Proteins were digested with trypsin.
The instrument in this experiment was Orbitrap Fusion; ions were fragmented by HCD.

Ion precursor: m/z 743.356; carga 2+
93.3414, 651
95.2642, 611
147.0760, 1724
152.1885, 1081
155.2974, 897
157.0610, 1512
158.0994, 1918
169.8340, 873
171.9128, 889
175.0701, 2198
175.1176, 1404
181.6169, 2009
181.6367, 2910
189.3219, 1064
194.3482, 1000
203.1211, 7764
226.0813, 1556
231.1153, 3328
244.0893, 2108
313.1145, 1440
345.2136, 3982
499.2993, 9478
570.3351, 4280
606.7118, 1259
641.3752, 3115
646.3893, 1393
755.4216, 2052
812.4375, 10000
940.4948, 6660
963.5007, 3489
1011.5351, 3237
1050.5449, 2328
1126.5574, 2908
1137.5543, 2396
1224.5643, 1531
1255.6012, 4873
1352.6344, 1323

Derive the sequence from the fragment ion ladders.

The precursor at m/z 743.356, charge 2+, has a neutral mass of 1484.697 Da.

Take water plus a proton (19.018) as the start and read the y series from the C-terminus:
y1 175.1176: +156.0998 = R
y ion 499.2993: +324.1817 = a gap of unknown composition
y ion 570.3351: +71.0358 = A
y ion 641.3752: +71.0401 = A
y ion 755.4216: +114.0464 = N
y ion 812.4375: +57.0159 = G
y ion 940.4948: +128.0573 = Q
y ion 1011.5351: +71.0403 = A
y ion 1126.5574: +115.0223 = D
y ion 1255.6012: +129.0438 = E
Final y -> MH+: 230.10 = a gap that may be E + T, or M + V (this step gives no order)

Partial sequence: {230.10}EDAQGNAA{324.1817}R.

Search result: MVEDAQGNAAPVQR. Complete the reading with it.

230.10 Da is MV, whose residues add up to 230.109.
324.1817 Da is PVQ, whose residues add up to 324.180.
The peptide's calculated mass is 1484.704 Da.

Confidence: 99%
Assigned peaks: 175.1176 = y1 +R; 499.2993 = y4 +PVQ; 570.3351 = y5 +A; 641.3752 = y6 +A; 755.4216 = y7 +N; 812.4375 = y8 +G; 940.4948 = y9 +Q; 1011.5351 = y10 +A; 1126.5574 = y11 +D; 1255.6012 = y12 +E; 231.1153 = b2 +MV; 203.1211 = a2